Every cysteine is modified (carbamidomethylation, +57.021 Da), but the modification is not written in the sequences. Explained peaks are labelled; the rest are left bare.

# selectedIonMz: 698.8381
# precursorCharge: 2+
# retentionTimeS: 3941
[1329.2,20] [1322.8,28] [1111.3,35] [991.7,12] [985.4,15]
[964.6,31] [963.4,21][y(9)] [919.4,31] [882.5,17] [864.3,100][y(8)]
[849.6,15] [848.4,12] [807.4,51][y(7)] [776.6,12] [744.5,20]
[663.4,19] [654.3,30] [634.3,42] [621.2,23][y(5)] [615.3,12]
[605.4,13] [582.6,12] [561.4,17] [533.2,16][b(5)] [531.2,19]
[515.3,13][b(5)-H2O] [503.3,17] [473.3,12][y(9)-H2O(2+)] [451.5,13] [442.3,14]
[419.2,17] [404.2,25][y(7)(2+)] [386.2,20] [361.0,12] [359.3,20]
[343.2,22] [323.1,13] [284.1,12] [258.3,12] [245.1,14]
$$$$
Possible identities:
#1 TGQFVGGEAVM[+15.9949]ER | 90%
Chemical formula: C58H93N17O21S
Monoisotopic mass: 1395.6453 Da
Intensity explained: 30%
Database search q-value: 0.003
Precursor neutral mass: 1395.662 Da
Order taken from the database: T1-F4, G7-E8, A9-R13

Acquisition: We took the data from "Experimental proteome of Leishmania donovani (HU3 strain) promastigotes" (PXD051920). Organism of origin: Leishmania donovani. enzyme=trypsin. Recorded on LTQ Orbitrap Velos. Fragment tolerance: 0.5 m/z.